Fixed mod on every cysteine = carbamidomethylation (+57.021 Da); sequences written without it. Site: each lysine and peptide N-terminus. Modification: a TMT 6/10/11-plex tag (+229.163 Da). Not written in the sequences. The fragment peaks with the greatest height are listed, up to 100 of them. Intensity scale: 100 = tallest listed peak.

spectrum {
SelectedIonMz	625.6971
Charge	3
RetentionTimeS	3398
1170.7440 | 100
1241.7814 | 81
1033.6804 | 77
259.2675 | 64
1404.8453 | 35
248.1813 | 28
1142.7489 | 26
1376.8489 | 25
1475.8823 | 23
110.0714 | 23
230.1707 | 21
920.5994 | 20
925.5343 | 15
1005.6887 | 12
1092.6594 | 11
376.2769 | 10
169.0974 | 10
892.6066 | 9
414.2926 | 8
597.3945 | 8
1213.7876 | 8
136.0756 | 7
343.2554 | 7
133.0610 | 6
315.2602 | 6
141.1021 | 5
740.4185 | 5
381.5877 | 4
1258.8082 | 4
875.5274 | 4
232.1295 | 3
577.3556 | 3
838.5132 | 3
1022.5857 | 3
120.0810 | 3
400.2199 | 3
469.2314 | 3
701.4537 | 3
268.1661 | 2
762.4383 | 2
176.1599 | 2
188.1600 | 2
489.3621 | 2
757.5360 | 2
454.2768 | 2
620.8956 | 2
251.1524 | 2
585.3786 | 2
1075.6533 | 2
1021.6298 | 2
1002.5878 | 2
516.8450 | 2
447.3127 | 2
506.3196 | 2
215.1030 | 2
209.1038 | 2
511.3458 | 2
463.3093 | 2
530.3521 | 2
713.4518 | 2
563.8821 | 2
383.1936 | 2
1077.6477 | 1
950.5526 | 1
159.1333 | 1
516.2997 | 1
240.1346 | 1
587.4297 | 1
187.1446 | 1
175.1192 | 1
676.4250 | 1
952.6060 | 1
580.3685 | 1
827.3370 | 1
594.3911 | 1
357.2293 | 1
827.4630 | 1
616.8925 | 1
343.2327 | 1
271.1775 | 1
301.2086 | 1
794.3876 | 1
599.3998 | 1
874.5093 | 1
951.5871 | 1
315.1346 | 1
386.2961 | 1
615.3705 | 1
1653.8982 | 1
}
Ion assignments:
Y immonium	136.08
intact tag	230.17
b2++	251.15
b4++	357.23
y1	376.28
y2	463.31
y3	577.36
b4	713.45
y4	740.42
b6	925.53
y6	950.55
b7	1022.59
Sequence: RDVLPDPIYNSK [0.90]
Modifications: only the fixed ones | Chemical formula: C79[13C]8H141N19[15N]2O24 | Theoretical neutral mass: 1874.0667 Da | Error: +1.5 ppm | Bonds covered: 8 of 11 | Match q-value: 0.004 | Protein match: Small ribosomal subunit protein uS7 (rpsG, P21469) | Protein's organism: Bacillus subtilis | Neutral mass: 1874.069 Da | Order not fixed by the main ion series: R1-D2, V3-L4, P5-D6

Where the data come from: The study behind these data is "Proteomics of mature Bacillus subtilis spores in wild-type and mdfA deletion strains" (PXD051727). Taxon: Bacillus subtilis PY79. Sample details: strain: PY79; material: mature spores; extract: high pH reversed-phase peptide fraction; fraction: 7. Digestion was done with trypsin. Mass spectrometer: Orbitrap Fusion.